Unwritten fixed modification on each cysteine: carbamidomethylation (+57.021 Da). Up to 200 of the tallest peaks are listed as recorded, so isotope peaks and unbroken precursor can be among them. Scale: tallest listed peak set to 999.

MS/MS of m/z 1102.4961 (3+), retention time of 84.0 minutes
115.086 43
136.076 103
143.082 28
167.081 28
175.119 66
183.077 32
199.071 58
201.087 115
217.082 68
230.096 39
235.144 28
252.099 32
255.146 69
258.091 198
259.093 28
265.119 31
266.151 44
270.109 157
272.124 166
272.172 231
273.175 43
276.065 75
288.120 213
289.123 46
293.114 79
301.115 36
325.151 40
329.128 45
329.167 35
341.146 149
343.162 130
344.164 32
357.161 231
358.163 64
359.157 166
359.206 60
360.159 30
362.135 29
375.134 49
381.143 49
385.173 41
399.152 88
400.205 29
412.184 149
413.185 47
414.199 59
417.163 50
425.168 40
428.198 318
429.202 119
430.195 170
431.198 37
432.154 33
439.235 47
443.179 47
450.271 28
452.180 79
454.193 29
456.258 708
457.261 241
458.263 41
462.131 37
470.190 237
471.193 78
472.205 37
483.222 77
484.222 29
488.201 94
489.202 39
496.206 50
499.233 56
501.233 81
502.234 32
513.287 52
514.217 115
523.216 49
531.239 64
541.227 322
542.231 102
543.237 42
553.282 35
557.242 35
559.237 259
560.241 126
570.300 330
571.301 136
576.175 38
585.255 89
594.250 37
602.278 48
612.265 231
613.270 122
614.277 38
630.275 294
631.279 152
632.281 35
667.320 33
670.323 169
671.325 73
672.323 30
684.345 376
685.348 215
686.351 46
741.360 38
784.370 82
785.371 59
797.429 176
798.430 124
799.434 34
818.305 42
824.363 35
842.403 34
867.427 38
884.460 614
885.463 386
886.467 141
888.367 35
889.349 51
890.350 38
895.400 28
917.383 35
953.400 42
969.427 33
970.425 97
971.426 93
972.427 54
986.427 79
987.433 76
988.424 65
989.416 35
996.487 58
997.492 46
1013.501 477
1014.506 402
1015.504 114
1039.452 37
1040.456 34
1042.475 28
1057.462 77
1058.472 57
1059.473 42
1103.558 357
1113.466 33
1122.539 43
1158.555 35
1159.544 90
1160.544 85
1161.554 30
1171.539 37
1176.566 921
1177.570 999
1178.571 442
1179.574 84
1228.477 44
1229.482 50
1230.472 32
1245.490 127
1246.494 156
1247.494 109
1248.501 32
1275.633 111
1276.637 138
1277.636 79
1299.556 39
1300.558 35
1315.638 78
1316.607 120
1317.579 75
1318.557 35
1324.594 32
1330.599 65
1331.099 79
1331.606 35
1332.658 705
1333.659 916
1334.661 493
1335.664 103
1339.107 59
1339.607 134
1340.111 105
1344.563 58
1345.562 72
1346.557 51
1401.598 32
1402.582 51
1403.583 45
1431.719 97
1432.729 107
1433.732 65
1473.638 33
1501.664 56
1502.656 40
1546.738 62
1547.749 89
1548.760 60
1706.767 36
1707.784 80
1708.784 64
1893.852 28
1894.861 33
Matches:
  EASEAAAPCVALENGECDVGVYESLNNPSPR: firm
Formula: C136H213N39O53S2; Calculated monoisotopic mass: 3304.4612 Da; Bond coverage: 21 of 30; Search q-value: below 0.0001; Protein: Urease accessory protein UreH-like transmembrane domain-containing protein (KIW84_050049, A0A9D4WK56); Position in protein: 253-283
Marked peaks: 115.086 -> internal-AA-28, 136.076 -> Imm-Y, 143.082 -> internal-AA, 175.119 -> y1, 183.077 -> b2-18, 199.071 -> internal-SE-18, 201.087 -> b2, 217.082 -> internal-SE, 230.096 -> internal-PC-28, 255.146 -> y2-17, 258.091 -> internal-PC, 259.093 -> internal-PC M+1, 265.119 -> internal-YE-28, 270.109 -> b3-18, 272.124 -> internal-EAA, 272.172 -> y2, 273.175 -> y2 M+1, 276.065 -> internal-CD, 288.120 -> b3, 289.123 -> b3 M+1, 293.114 -> internal-YE, 301.115 -> internal-ENG, 329.128 -> internal-APC, 343.162 -> internal-EAAA, 344.164 -> internal-EAAA M+1, 357.161 -> internal-PCV, 358.163 -> internal-PCV M+1, 359.157 -> internal-ASEA, 359.206 -> y3, 360.159 -> internal-ASEA M+1, 375.134 -> internal-CDV, 399.152 -> b4-18, 414.199 -> internal-LENG, 417.163 -> b4, 428.198 -> internal-APCV, 429.202 -> internal-APCV M+1, 432.154 -> internal-CDVG, 439.235 -> y4-17, 456.258 -> y4, 457.261 -> y4 M+1, 458.263 -> y4 M+2, 462.131 -> internal-GECD, 470.190 -> b5-18, 471.193 -> b5-18 M+1, 488.201 -> b5, 489.202 -> b5 M+1, 531.239 -> a6, 541.227 -> b6-18, 542.231 -> b6-18 M+1, 543.237 -> b6-18 M+2, 559.237 -> b6, 560.241 -> b6 M+1, 570.300 -> y5, 571.301 -> y5 M+1, 602.278 -> a7, 612.265 -> b7-18, 613.270 -> b7-18 M+1, 614.277 -> b7-18 M+2, 630.275 -> b7, 631.279 -> b7 M+1, 632.281 -> b7 M+2, 667.320 -> y6-17, 670.323 -> internal-PCVALE, 671.325 -> internal-PCVALE M+1, 672.323 -> internal-PCVALE M+2, 684.345 -> y6, 685.348 -> y6 M+1, 686.351 -> y6 M+2, 797.429 -> y7, 798.430 -> y7 M+1, 799.434 -> y7 M+2, 867.427 -> y8-17, 884.460 -> y8, 885.463 -> y8 M+1, 886.467 -> y8 M+2, 986.427 -> b10, 987.433 -> b10 M+1, 1013.501 -> y9, 1014.506 -> y9 M+1, 1015.504 -> y9 M+2, 1039.452 -> b11-18, 1040.456 -> b11-18 M+1, 1057.462 -> b11, 1058.472 -> b11 M+1, 1059.473 -> b11 M+2, 1158.555 -> y10-18, 1159.544 -> y10-17, 1160.544 -> y10-17 M+1, 1161.554 -> y10-17 M+2, 1176.566 -> y10, 1177.570 -> y10 M+1, 1178.571 -> y10 M+2, 1179.574 -> y10 M+3, 1275.633 -> y11, 1276.637 -> y11 M+1, 1277.636 -> y11 M+2, 1315.638 -> y12-17, 1332.658 -> y12, 1333.659 -> y12 M+1, 1334.661 -> y12 M+2, 1335.664 -> y12 M+3, 1431.719 -> y13, 1432.729 -> y13 M+1, 1433.732 -> y13 M+2

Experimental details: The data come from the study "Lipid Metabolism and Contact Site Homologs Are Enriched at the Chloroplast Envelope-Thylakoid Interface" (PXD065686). Taxon: Lathyrus oleraceus. Conditions of this sample: material: chloroplast membrane fraction; extract: sucrose gradient membrane fraction, in-gel tryptic digest. Digestion protease: trypsin. These spectra were measured on Orbitrap Eclipse.